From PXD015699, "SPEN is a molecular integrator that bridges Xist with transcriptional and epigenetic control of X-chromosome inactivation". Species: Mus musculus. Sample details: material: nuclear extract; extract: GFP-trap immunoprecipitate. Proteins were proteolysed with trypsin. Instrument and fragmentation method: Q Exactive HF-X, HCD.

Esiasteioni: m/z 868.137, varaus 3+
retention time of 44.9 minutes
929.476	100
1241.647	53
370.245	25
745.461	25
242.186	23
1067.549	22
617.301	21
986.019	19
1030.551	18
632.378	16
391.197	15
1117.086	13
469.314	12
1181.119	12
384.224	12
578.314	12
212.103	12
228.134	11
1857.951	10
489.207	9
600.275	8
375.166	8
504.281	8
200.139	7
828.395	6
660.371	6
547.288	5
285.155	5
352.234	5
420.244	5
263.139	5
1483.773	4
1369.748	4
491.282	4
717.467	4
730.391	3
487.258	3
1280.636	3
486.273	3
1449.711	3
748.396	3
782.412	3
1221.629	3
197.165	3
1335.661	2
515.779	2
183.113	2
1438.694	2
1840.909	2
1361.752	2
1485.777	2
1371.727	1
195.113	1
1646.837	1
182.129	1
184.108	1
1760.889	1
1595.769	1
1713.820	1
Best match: LKQVYIPNYNKPNPNQISASSVK
Certainty: confident
Lower-ranked matches: none in contention
Modifications: none | Bond coverage: 14 of 22 | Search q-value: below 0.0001 | Protein: Metastasis-associated protein MTA1 (Mta1, Q8K4B0)
Peaks accounted for:
PN-CO internal: 184.108
QV-CO internal: 200.139
PN internal: 212.103
QV internal: 228.134
b2: 242.186
VY internal: 263.139
b3-H2O: 352.234
b3: 370.245
PNY internal: 375.166
QVY internal: 391.197
y4: 420.244
b4: 469.314
PNYN internal: 489.207
y5: 491.282
QVYI internal: 504.281
y10²⁺: 515.779
y6: 578.314
PNYNK internal: 617.301
b5: 632.378
a6: 717.467
b6: 745.461
y17²⁺: 929.476
y18²⁺: 986.019
y10: 1030.551
y19²⁺: 1067.549
y20²⁺: 1117.086
y21²⁺: 1181.119
y12: 1241.647
b11: 1361.752
y13: 1369.748
y14: 1483.773
y15: 1646.837
y16: 1760.889
y17-NH3: 1840.909
y17: 1857.951